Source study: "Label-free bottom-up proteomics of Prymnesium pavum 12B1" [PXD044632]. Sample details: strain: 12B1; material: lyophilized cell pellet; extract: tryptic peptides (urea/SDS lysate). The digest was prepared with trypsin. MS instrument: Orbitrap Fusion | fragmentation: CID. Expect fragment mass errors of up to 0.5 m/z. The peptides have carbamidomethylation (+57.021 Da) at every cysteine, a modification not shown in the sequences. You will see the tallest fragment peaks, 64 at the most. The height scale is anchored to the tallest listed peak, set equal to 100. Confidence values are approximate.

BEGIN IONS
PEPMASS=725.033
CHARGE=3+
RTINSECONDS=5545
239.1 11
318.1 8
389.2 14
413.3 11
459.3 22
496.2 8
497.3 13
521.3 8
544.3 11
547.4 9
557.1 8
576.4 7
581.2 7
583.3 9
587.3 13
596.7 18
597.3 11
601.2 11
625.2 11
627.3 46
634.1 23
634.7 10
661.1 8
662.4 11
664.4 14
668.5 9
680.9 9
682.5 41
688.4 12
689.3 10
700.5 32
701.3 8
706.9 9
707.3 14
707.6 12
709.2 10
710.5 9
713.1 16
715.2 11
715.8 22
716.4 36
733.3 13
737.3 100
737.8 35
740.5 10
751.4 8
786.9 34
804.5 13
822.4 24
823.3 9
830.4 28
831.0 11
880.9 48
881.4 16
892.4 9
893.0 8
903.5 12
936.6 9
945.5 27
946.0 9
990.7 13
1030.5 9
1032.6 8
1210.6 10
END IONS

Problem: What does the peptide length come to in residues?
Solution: The peptide has 22 residues.

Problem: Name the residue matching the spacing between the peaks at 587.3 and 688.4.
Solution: The spacing comes out at 101.1. That corresponds to threonine (T), residue mass 101.0.

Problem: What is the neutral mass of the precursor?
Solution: Mass (neutral) 2172.077 Da, computed as (m/z − 1.00728) × 3.

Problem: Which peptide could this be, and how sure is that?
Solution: {"LGLETSVPSLHM(+15.99)GFTGAPGTGK": "99%"}

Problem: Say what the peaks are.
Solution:
459.3,y5
587.3,y7 +GA
688.4,y8 +T
892.4,y10 +GF
737.3,y15(2+)
786.9,y16(2+) +V
830.4,y17(2+) +S
880.9,y18(2+) +T
945.5,y19(2+) +E
1030.5,y21(2+) +GL
413.3,b4
601.2,b6 +TS
700.5,b7 +V
822.4,b16(2+)
496.2,b5-H2O
583.3,b6-H2O
682.5,b7-H2O
661.1,b13-H2O(2+)
701.3,b7 iso1

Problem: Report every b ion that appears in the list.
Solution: b4, b6, b7 and b16.

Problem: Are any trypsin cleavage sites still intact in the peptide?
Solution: There are none.